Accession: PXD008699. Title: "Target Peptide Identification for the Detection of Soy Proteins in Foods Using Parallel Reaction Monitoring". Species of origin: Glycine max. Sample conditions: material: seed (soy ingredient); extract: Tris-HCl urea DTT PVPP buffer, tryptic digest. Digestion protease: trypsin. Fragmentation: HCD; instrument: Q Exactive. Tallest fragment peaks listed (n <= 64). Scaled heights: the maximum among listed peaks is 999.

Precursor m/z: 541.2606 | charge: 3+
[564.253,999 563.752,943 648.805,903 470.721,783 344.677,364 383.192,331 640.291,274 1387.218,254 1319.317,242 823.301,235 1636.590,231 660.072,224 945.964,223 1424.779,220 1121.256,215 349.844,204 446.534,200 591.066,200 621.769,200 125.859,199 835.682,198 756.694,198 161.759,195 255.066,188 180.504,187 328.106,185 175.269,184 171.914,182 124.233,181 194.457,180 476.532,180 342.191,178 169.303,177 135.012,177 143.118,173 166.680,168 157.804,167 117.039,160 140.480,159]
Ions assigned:
y5^2+: 344.677
y7^2+: 470.721
y9^2+: 563.752
y11^2+: 648.805
b4: 383.192
y11-NH3^2+: 640.291
y9^2+ isotope: 564.253
Sequence: [-17.0265]-QTLGLGEHDQDNRR
Est. probability: 0.90
Modified residues: cyclisation to pyroglutamate on the N-terminus; Molecular formula: C65H104N24O25; Precursor mass error: -0.3 ppm; Matched intensity: 42%; Source protein: Seed maturation protein PM30 (PM30, Q9XET0); Species: Glycine max; Residues the ladder does not order: Q1-L3, G6-E7, H8-D9, Q10-R14